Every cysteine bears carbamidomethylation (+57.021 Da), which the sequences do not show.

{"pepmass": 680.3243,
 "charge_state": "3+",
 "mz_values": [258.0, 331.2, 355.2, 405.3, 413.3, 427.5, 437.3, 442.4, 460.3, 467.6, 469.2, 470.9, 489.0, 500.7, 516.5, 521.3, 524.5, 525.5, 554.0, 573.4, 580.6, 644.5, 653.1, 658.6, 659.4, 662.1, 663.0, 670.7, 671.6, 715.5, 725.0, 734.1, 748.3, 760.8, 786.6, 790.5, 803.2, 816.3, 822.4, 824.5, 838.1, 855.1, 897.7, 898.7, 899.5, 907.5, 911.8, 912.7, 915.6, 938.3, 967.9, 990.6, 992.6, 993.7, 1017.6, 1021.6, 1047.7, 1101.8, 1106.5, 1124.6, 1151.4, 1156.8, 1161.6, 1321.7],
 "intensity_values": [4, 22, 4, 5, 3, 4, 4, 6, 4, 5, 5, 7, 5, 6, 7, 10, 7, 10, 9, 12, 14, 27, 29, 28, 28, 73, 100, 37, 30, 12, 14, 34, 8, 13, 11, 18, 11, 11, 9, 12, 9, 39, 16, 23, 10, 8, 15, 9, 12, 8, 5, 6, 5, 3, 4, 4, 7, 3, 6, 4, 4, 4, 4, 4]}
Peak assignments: y3 +SPK = 331.2 | y4 +E = 460.3 | y5 +L = 573.4 | y6 +A = 644.5 | y7 +A = 715.5 | y8 +A = 786.6 | y9^2 +F = 467.6 | y10 +G = 990.6 | y11 +G = 1047.7 | y11^2 = 524.5 | b7 = 822.4 | b9 +GL = 992.6 | b10^2 +G = 525.5 | b11 +G = 1106.5 | b11^2 = 554.0 | b13^2 +FA = 663.0 | b15^2 +AA = 734.1 | b16^2 +L = 790.5 | b17^2 +E = 855.1 | b18^2 +S = 898.7 | y4-H2O = 442.4 | y9-H2O = 915.6 | y18-H2O^2 = 897.7 | b15-H2O^2 = 725.0 | b19-H2O^2 = 938.3 | b9 M+1 = 993.7
Top hit: NIM[Oxidation]DM[Oxidation]NAGLGGFAAALESPK - 0.99
Modified residues: oxidation on M3 and oxidation on M5
Formula: C86H139N23O30S2
Explained intensity: 49%
Precursor neutral mass: 2037.951 Da

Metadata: Taxon: Populus tremula x Populus alba. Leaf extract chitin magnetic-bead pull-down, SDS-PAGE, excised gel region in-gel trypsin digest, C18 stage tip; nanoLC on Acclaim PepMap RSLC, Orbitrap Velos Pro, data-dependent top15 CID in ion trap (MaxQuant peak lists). Recorded for this sample: strain: INRA 717-1B4; material: leaf; extract: chitin bead affinity pull-down, SDS-PAGE gel slice in-gel tryptic digest. The enzyme used for digestion was trypsin. Measured on LTQ Orbitrap Velos. Low-resolution MS/MS; allow 0.5 m/z on fragment masses.